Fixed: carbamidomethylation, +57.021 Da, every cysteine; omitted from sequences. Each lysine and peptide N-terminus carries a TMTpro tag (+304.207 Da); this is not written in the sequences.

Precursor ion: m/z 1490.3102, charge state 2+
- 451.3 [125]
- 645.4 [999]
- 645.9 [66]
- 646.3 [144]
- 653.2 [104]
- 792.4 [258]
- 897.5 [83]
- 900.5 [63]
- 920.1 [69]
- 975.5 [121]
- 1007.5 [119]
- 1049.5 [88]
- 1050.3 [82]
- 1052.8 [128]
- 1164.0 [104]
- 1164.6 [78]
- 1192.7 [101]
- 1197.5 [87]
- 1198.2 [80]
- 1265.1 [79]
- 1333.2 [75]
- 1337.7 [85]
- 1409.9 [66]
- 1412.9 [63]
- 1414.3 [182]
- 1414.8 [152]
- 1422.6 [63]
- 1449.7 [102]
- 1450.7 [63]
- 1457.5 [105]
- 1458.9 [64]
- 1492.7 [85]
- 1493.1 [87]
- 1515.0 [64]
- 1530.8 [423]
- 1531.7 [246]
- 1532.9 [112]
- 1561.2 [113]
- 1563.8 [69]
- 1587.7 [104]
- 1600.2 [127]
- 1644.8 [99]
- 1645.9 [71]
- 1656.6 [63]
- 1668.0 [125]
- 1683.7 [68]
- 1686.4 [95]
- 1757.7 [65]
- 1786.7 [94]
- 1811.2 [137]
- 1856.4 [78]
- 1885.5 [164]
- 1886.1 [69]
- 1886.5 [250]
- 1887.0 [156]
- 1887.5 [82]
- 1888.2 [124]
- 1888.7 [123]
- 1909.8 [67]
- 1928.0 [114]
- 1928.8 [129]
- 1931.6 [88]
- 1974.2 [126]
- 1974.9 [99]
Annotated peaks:
451.3 → y1
645.4 → y3
653.2 → b3
792.4 → y4
1007.5 → b6
1052.8 → y6
1449.7 → y11
1450.7 → y11 M+1
1530.8 → b11
1531.7 → b11 M+1
1587.7 → b12
1644.8 → b13
1645.9 → b13 M+1
1928.0 → b16
1928.8 → b16 M+1
Interpretation: STCPPCPAELLGGPSVFLFPPK
P(correct): 90%
Molecular formula: C125[13C]14H217N27[15N]4O36S2; Calculated monoisotopic mass: 2978.5895 Da; Precursor mass error: +5.5 ppm; Share of listed intensity explained: 39%

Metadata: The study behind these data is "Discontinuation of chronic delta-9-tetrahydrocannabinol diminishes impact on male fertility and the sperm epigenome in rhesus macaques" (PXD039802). Material from Macaca mulatta was analysed. Conditions of this sample: run type: fraction series; material: seminal fluid; mixed conditions: pre-THC, moderate THC, heavy THC and post-discontinuation samples plus pooled reference. The peptides come from proteins digested with trypsin. The mass spectrometer used for acquisition was Orbitrap Fusion. The fragment scans are low resolution (about ±0.5 m/z).